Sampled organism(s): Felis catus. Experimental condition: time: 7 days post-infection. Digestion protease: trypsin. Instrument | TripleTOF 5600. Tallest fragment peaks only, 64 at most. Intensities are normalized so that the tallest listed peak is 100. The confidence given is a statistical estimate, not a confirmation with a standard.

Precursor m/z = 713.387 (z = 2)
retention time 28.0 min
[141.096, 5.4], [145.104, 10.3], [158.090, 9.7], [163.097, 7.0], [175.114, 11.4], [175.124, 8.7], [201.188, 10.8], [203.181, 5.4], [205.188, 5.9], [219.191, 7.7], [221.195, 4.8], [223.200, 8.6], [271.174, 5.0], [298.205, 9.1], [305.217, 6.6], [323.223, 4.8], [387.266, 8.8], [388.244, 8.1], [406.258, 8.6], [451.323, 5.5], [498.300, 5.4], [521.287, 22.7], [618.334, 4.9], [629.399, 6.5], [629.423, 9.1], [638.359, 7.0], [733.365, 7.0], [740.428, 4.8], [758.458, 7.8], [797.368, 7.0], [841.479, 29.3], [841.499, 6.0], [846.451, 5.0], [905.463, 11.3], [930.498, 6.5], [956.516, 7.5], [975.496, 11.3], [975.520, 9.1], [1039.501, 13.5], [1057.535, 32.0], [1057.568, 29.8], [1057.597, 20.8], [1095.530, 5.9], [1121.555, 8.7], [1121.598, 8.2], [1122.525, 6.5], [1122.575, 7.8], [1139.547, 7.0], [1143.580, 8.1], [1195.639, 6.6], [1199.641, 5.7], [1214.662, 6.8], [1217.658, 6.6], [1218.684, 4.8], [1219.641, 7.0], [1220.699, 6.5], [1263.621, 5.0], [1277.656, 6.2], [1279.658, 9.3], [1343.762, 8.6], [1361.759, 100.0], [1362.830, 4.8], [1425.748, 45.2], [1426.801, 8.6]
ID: (itraq8)-TDM(ox)ELEVLR (prob. 0.90)
PTMs: an iTRAQ 8-plex tag on the N-terminus and oxidation on M3 | Calculated monoisotopic mass: 1424.7488 Da | Explained intensity: 29% | Bond coverage: 4 of 8 | Source protein: Xaa-Pro dipeptidase (PEPD, A0ABI7X4S9) | Protein positions: 240-248 | Protein's organism: Felis catus | Order not shown by the fragments: M3-E4, L5-E6, V7-R9
Assignments:
m/z 158.090: y1-NH3
m/z 271.174: y2-NH3
m/z 387.266: y3
m/z 406.258: b1
m/z 498.300: y4-H2O
m/z 521.287: b2
m/z 629.399: y5
m/z 733.365: b4-CH4SO
m/z 740.428: y6-H2O
m/z 797.368: b4
m/z 841.479: y7-CH4SO
m/z 846.451: b5-CH4SO
m/z 905.463: y7
m/z 975.496: b6-CH4SO
m/z 1039.501: b6
m/z 1425.748: parent